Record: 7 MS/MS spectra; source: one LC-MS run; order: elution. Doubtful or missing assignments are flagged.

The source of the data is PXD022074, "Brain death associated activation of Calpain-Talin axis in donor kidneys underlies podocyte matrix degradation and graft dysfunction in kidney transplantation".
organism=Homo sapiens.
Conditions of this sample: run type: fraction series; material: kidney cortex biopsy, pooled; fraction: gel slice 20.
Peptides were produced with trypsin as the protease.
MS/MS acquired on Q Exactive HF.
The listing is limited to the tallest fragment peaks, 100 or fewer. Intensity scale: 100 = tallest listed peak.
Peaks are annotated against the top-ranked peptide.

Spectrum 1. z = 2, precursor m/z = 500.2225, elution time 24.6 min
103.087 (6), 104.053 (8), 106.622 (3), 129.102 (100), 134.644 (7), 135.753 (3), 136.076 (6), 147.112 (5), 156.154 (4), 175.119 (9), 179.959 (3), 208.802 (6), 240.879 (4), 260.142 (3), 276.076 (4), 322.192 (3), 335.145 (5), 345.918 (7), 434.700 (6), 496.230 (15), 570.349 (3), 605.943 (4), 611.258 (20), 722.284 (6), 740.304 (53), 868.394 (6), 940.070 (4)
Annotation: 175.119 [y1 +R], 496.230 [y3 +C(pam)F], 611.258 [y4 +D], 740.304 [y5 +E], 868.394 [y6 +K], 434.700 [y6++], 260.142 [b2 +MK], 722.284 [y5-H2O], 104.053 [immonium M]
Hits:
1. MKEDC(pam)FR, leaning

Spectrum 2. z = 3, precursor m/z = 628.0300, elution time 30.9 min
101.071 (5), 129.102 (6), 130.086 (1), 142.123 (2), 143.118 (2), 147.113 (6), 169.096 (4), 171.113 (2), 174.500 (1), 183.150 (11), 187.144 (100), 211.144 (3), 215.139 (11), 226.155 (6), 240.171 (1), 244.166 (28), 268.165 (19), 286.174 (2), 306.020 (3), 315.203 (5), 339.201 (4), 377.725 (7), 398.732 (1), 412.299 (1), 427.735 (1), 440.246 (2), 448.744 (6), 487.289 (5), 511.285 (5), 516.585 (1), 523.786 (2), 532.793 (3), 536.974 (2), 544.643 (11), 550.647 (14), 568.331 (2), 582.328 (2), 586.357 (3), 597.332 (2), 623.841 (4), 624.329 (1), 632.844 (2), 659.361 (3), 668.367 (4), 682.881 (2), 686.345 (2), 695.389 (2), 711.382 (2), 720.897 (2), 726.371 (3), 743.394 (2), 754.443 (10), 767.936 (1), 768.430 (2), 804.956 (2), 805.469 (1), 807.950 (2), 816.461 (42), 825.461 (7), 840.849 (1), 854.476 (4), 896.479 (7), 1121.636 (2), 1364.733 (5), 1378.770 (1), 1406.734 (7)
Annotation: 147.113 [y1 +K], 226.155 [b2 +PK], 754.443 [b7], 377.725 [b7++], 129.102 [y1-H2O], 130.086 [y1-NH3], 624.329 [b6-NH3]
Hits:
1. PKTTNVLGAVNKPLSSAGK, doubtful
2. GIRNLLESYHVPELIK with an M+1 precursor, doubtful
Another sequence also explains some of the peaks.

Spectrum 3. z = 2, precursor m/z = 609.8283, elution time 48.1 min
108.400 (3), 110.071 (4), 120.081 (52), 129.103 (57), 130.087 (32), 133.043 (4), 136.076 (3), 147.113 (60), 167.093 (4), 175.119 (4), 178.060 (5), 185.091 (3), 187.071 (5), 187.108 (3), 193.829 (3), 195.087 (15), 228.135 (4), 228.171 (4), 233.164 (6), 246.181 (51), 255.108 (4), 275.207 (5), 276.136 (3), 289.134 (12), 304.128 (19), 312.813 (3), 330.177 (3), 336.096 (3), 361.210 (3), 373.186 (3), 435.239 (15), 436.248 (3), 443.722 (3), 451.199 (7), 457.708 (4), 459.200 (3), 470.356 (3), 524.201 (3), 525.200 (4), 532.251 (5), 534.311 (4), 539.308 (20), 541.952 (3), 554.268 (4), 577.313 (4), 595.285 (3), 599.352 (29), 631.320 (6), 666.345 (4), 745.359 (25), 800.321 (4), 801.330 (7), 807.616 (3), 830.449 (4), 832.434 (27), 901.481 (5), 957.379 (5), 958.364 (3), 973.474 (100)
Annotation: 147.113 [y1 +K], 246.181 [y2 +V], 361.210 [y3 +D], 539.308 [y9++], 532.251 [b4], 631.320 [b5 +V], 745.359 [b6 +N], 373.186 [b6++], 973.474 [b8 +LD], 129.103 [y1-H2O], 130.087 [y1-NH3], 228.171 [y2-H2O], 187.108 [internal SV], 228.135 [internal NL], 120.081 [immonium F]
Hits:
1. (+26)-DRFSVNLDVK, tentative

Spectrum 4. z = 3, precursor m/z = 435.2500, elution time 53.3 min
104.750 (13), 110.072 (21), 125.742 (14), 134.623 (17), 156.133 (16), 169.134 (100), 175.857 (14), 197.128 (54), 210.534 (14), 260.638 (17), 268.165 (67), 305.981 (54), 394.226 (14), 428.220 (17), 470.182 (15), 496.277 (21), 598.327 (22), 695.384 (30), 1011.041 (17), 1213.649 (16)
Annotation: 428.220 [y4], 598.327 [y6 +GL], 695.384 [y7 +P], 197.128 [b2 +(+26)-AV], 268.165 [b3 +A], 496.277 [b5 +ID], 169.134 [a2], 110.072 [immonium H]
Hits:
1. (+26)-AVAIDLPGLGHSK, fairly confident
Modified residues: an acetaldehyde adduct on the N-terminus
Bond coverage: 6 of 12
From protein: Putative protein-lysine deacylase ABHD14B (ABHD14B, Q96IU4)
Location: 64-76
Order not shown by the fragments: A1-V2, I4-D5, G8-L9, G10-K13

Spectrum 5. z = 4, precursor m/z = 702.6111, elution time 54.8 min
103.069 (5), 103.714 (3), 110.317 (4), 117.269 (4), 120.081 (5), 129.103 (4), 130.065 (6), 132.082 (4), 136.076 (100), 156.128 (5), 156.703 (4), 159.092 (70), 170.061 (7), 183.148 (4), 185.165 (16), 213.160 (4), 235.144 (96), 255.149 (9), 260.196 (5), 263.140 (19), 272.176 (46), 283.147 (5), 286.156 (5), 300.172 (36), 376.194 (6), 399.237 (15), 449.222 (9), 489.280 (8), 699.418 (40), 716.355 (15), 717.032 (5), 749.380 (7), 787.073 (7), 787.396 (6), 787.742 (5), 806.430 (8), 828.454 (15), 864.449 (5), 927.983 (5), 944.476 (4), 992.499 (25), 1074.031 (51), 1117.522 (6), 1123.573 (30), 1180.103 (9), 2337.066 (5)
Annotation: none made
Hits: no peptide assigned

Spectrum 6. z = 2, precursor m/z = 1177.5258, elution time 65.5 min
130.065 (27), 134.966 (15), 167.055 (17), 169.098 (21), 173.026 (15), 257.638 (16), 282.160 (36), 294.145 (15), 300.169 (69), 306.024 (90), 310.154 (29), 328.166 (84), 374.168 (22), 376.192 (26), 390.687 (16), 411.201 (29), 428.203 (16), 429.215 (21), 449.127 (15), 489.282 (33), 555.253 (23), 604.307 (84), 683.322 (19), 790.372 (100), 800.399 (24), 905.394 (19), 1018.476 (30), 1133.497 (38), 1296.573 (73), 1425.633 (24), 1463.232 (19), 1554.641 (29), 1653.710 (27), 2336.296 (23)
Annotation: 376.192 [y3 +NSR], 489.282 [y4 +I], 604.307 [y5 +D], 790.372 [y7 +AD], 905.394 [y8 +D], 1018.476 [y9 +L], 1133.497 [y10 +D], 1296.573 [y11 +Y], 1425.633 [y12 +E], 1554.641 [y13 +E], 1653.710 [y14 +V], 328.166 [b2 +(ac)-VW], 429.215 [b3 +T], 800.399 [b7], 310.154 [b2-H2O], 411.201 [b3-H2O], 555.253 [b5-H2O], 683.322 [b6-H2O], 300.169 [a2], 374.168 [internal TSGQ]
Hits:
1. (ac)-VWTSGQVEEYDLDADDINSR, fairly confident
Modified residues: acetylation on the N-terminus
Bond coverage: 13 of 19
From protein: Aquaporin-1 (AQP1, P29972)
Location: 244-263
Order not shown by the fragments: V1-W2, S4-Q6, A14-D15, N18-R20

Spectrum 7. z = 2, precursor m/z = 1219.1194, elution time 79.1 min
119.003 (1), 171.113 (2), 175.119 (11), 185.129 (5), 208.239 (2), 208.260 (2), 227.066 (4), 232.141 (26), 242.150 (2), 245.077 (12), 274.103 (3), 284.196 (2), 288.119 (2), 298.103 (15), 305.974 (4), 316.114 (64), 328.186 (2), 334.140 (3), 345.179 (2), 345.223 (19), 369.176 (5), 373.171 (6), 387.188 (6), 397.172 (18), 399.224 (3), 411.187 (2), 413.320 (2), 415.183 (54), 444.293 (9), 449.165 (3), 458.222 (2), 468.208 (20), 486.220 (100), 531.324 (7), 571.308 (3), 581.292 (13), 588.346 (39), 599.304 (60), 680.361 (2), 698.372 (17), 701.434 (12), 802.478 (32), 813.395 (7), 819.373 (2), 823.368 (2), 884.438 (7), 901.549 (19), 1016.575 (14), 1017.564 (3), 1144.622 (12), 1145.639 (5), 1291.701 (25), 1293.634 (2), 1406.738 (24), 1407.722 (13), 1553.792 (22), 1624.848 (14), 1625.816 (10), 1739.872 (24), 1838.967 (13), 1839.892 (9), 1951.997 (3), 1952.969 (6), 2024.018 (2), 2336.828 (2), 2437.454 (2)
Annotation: 175.119 [y1 +R], 232.141 [y2 +G], 345.223 [y3 +L], 444.293 [y4 +V], 531.324 [y5 +S], 588.346 [y6 +G], 701.434 [y7 +L], 802.478 [y8 +T], 901.549 [y9 +V], 1016.575 [y10 +D], 1291.701 [y12 +FQ], 1406.738 [y13 +D], 1553.792 [y14 +F], 1624.848 [y15 +A], 1739.872 [y16 +D], 1951.997 [y18 +LV], 245.077 [b2 +(ac)-SD], 316.114 [b3 +A], 415.183 [b4 +V], 486.220 [b5 +A], 599.304 [b6 +L], 698.372 [b7 +V], 813.395 [b8 +D], 884.438 [b9 +A], 227.066 [b2-H2O], 298.103 [b3-H2O], 397.172 [b4-H2O], 468.208 [b5-H2O], 581.292 [b6-H2O], 680.361 [b7-H2O], 288.119 [a3], 387.188 [a4], 458.222 [a5], 571.308 [a6], 171.113 [internal AV], 185.129 [internal AL], 242.150 [internal AVA], 284.196 [internal VAL], 328.186 [internal LVD], 334.140 [internal DAF], 399.224 [internal ALVD], 449.165 [internal DAFD]
Hits:
1. (ac)-SDAVALVDAFDFQDVTLGSVLGR, fairly confident
Modified residues: acetylation on the N-terminus
Bond coverage: 20 of 22
From protein: Peroxisomal acyl-coenzyme A oxidase 1 (ACOX1, Q15067)
Location: 601-623
Order not shown by the fragments: S1-D2, F12-Q13